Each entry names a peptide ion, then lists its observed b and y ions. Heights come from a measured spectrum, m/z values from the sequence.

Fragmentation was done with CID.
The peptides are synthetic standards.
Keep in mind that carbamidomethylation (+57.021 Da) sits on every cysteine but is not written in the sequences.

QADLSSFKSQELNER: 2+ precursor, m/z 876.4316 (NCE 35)
304.16	3	y2
315.13	3	b3
418.20	9	y3
428.21	3	b4
438.21	1	y7²⁺
439.22	1	b8²⁺
502.26	2	y8²⁺
515.25	3	b5
531.29	31	y4
575.80	3	y9²⁺
602.28	2	b6
611.29	1	b11²⁺
619.31	8	y10²⁺
660.33	17	y5
662.83	16	y11²⁺
719.37	100	y12²⁺
749.35	6	b7
776.88	38	y13²⁺
788.39	19	y6
789.38	5	b14²⁺
812.40	9	y14²⁺
875.42	1	y7
877.44	1	b8
964.47	2	b9
1003.52	46	y8
1092.53	4	b10
1150.59	26	y9
1221.57	8	b11
1237.62	34	y10
1324.65	30	y11
1334.66	4	b12
1437.73	9	y12
1448.70	1	b13
1552.76	4	y13
1577.74	5	b14

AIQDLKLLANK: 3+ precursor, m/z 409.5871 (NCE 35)
131.08	1	y2²⁺
147.11	1	y1
185.13	7	b2
223.14	1	y4²⁺
261.16	1	y2
279.68	1	y5²⁺
313.19	1	b3
332.19	3	y3
335.20	1	b6²⁺
343.73	1	y6²⁺
400.27	17	y7²⁺
428.21	4	b4
445.28	2	y4
448.28	1	b8²⁺
457.79	5	y8²⁺
483.80	1	b9²⁺
521.82	100	y9²⁺
541.30	1	b5
558.36	2	y5
578.36	4	y10²⁺
669.39	1	b6
686.46	1	y6
782.48	1	b7
799.54	1	y7
895.56	1	b8
914.57	1	y8
966.60	1	b9

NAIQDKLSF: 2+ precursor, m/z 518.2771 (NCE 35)
166.09	28	y1
186.09	17	b2
253.12	43	y2
299.17	71	b3
305.17	1	y5²⁺
335.68	1	b6²⁺
366.20	3	y3
369.20	2	y6²⁺
392.22	2	b7²⁺
425.74	31	y7²⁺
427.23	18	b4
435.74	22	b8²⁺
461.26	6	y8²⁺
494.30	6	y4
542.26	4	b5
609.32	25	y5
670.35	8	b6
737.38	100	y6
783.44	61	b7
850.47	49	y7
870.47	66	b8
921.50	1	y8

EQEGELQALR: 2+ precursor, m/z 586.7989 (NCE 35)
175.12	18	y1
258.11	7	b2
288.20	29	y2
359.24	78	y3
365.22	1	y6²⁺
387.15	6	b3
444.17	2	b4
458.25	21	y8²⁺
487.30	65	y4
522.28	4	y9²⁺
573.22	7	b5
600.38	100	y5
686.30	5	b6
729.43	10	y6
786.45	34	y7
814.36	4	b7
885.39	3	b8
915.49	27	y8
998.48	7	b9
1043.55	1	y9

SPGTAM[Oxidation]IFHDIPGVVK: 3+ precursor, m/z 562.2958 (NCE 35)
173.13	1	y3²⁺
185.09	7	b2
242.11	3	b3
246.18	2	y2
250.17	1	y5²⁺
343.16	5	b4
345.25	2	y3
364.22	1	y7²⁺
402.27	1	y4
414.20	2	b5
432.75	9	y8²⁺
479.73	5	b9²⁺
499.32	11	y5
506.28	10	y9²⁺
537.24	9	b10²⁺
593.78	5	b11²⁺
612.41	6	y6
636.34	9	y11²⁺
642.31	1	b12²⁺
670.82	3	b13²⁺
671.86	31	y12²⁺
674.32	3	b7
720.35	7	b14²⁺
722.39	38	y13²⁺
727.43	11	y7
750.90	100	y14²⁺
799.42	8	y15²⁺
821.39	2	b8
864.49	5	y8
958.45	1	b9
1011.56	2	y9
1073.47	1	b10
1124.65	1	y10
1186.56	2	b11
1340.63	1	b13
1342.72	1	y12

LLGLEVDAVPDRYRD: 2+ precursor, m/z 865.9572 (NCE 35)
284.20	5	b3
290.15	1	y2
397.28	4	b4
453.21	7	y3
460.73	2	y7²⁺
496.25	100	y8²⁺
526.32	8	b5
553.76	4	y9²⁺
603.30	17	y10²⁺
609.31	55	y4
625.39	9	b6
639.86	2	b12²⁺
667.82	2	y11²⁺
721.39	3	b13²⁺
724.34	7	y5
724.36	7	y12²⁺
740.42	43	b7
752.87	19	y13²⁺
799.44	61	b14²⁺
809.42	48	y14²⁺
811.46	16	b8
821.39	21	y6
910.52	19	b9
920.46	3	y7
991.50	64	y8
1106.52	2	y9
1122.60	8	b11
1205.59	3	y10
1278.71	5	b12
1334.63	1	y11
1441.77	1	b13

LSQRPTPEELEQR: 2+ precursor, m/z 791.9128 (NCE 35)
303.18	42	y2
329.18	1	b3
342.20	1	b6²⁺
402.20	1	y6²⁺
432.22	3	y3
450.72	2	y7²⁺
455.24	1	b8²⁺
485.28	24	b4
501.25	1	y8²⁺
519.76	3	b9²⁺
545.30	30	y4
549.77	1	y9²⁺
576.31	2	b10²⁺
582.34	1	b5
627.83	6	y10²⁺
640.83	2	b11²⁺
674.35	31	y5
683.38	20	b6
691.85	6	y11²⁺
704.86	1	b12²⁺
735.37	4	y12²⁺
780.44	1	b7
803.39	1	y6
900.44	26	y7
909.48	32	b8
1001.49	4	y8
1038.52	43	b9
1098.54	100	y9
1151.61	13	b10
1254.64	1	y10
1280.65	78	b11
1382.70	1	y11
1408.71	13	b12

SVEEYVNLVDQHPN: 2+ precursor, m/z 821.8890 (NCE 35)
230.11	1	y2
367.17	8	y3
445.19	2	b4
495.23	7	y4
599.80	2	y10²⁺
608.26	10	b5
610.26	100	y5
664.32	4	y11²⁺
707.32	31	b6
707.34	31	b12²⁺
709.33	45	y6
728.84	16	y12²⁺
755.86	6	b13²⁺
778.37	1	y13²⁺
934.45	23	b8
936.45	81	y8
1033.52	58	b9
1035.52	23	y9
1148.55	7	b10
1198.59	8	y10
1276.61	13	b11
1327.63	3	y11
1413.66	8	b12

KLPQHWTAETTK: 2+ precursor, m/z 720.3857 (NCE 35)
242.19	2	b2
248.16	1	y2
339.24	1	b3
349.21	5	y3
395.72	1	b6²⁺
418.71	1	y7²⁺
446.25	1	b7²⁺
467.30	1	b4
478.25	2	y4
487.24	6	y8²⁺
546.29	1	b9²⁺
549.29	5	y5
551.27	1	y9²⁺
596.81	1	b10²⁺
599.80	100	y10²⁺
604.36	4	b5
647.33	7	b11²⁺
650.34	8	y6
656.34	37	y11²⁺
790.44	3	b6
836.41	12	y7
891.48	2	b7
962.52	2	b8
973.47	18	y8
1091.56	5	b9
1101.53	2	y9
1192.61	2	b10
1198.59	25	y10
1293.66	2	b11
1311.67	2	y11

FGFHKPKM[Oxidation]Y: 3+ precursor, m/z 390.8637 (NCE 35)
182.08	11	y1
205.10	8	b2
229.11	1	y3²⁺
245.12	2	b4²⁺
277.64	7	y4²⁺
309.16	12	b5²⁺
329.12	3	y2
341.68	11	y5²⁺
352.17	1	b3
410.21	15	y6²⁺
421.74	5	b7²⁺
457.21	1	y3
483.75	35	y7²⁺
489.22	5	b4
495.25	20	b8²⁺
512.26	100	y8²⁺
554.26	20	y4
617.32	3	b5
682.36	3	y5
714.37	1	b6
819.42	1	y6
842.47	1	b7

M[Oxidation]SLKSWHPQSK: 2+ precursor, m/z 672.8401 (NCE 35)
234.14	6	y2
235.07	11	b2
282.15	1	b5²⁺
348.16	19	b3
362.20	3	y3
375.19	1	b6²⁺
435.22	1	y7²⁺
443.72	3	b7²⁺
459.26	100	y4
476.25	3	b4
492.24	2	b8²⁺
499.26	10	y8²⁺
555.81	19	y9²⁺
556.27	19	b9²⁺
563.29	7	b5
596.32	16	y5
599.32	18	y10²⁺
599.79	18	b10²⁺
749.37	5	b6
782.39	13	y6
869.43	52	y7
886.42	90	b7
983.48	2	b8
997.52	23	y8
1110.61	6	y9
1111.54	8	b9
1197.64	2	y10
1198.57	3	b10

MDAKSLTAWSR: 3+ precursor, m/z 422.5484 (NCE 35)
131.58	1	y2²⁺
175.12	1	y1
224.62	5	y3²⁺
247.07	7	b2
260.14	6	y4²⁺
262.15	9	y2
267.12	1	b5²⁺
310.66	4	y5²⁺
318.11	1	b3
323.67	2	b6²⁺
367.20	1	y6²⁺
374.19	6	b7²⁺
409.71	8	b8²⁺
410.72	5	y7²⁺
446.21	1	b4
448.23	23	y3
474.77	3	y8²⁺
502.75	3	b9²⁺
510.29	36	y9²⁺
519.27	15	y4
546.26	1	b10²⁺
567.80	100	y10²⁺
620.32	4	y5
646.32	4	b6
733.40	1	y6
747.37	4	b7
818.41	3	b8
820.43	1	y7

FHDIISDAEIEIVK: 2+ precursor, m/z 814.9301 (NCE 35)
246.18	2	y2
285.13	40	b2
359.27	3	y3
400.16	38	b3
401.24	6	y7²⁺
450.22	1	b8²⁺
488.31	11	y4
502.27	1	y9²⁺
513.25	37	b4
571.28	2	b10²⁺
601.39	9	y5
615.35	1	y11²⁺
626.33	47	b5
635.80	4	b11²⁺
672.87	1	y12²⁺
692.34	3	b12²⁺
713.36	11	b6
730.43	8	y6
741.40	27	y13²⁺
741.88	27	b13²⁺
801.47	21	y7
828.39	8	b7
899.43	8	b8
916.50	22	y8
1003.53	100	y9
1028.47	9	b9
1116.61	83	y10
1141.55	9	b10
1229.70	31	y11
1270.59	9	b11
1344.73	81	y12
1383.68	7	b12
1481.78	1	y13
1482.75	6	b13